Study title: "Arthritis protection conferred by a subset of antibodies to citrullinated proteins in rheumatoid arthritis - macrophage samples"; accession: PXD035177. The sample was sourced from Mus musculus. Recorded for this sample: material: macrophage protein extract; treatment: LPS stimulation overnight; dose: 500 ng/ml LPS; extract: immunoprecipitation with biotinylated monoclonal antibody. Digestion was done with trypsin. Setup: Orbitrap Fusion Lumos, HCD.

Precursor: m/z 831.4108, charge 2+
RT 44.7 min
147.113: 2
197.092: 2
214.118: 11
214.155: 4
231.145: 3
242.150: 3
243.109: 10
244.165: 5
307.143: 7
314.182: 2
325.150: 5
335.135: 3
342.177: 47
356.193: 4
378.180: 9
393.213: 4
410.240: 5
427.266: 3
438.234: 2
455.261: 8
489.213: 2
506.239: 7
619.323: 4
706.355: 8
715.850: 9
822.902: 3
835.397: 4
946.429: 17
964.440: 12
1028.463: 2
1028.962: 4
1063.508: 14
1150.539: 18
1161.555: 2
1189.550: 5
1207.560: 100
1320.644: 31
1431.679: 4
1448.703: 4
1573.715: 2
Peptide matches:
  VNQIGSVT(fo)ESLQAC(cam)K (about even)
  VNQIGSVT(fo)ESIQAC(cam)K (about even)
These differ only by I and L, which have the same mass.
Peaks accounted for, assuming the first: y11 = 1207.560, b3 = 342.177, y12 = 1320.644, y10 = 1150.539, y8-H2O = 946.429, y9 = 1063.508, y8 = 964.440, b2 = 214.118, internal NQ = 243.109, y3 = 378.180, y13-H2O^2+ = 715.850, y6 = 706.355, b4 = 455.261, y4 = 506.239, y2 = 307.143, b3-NH3 = 325.150, y11-H2O = 1189.550, internal QI-CO = 214.155, y7 = 835.397, y5 = 619.323, internal NQI = 356.193, y13 = 1448.703, y13-NH3 = 1431.679, a4 = 427.266, internal QI = 242.150, precursor-NH3^2+ = 822.902, y4-NH3 = 489.213, y1 = 147.113, b2-NH3 = 197.092, a3 = 314.182, b4-NH3 = 438.234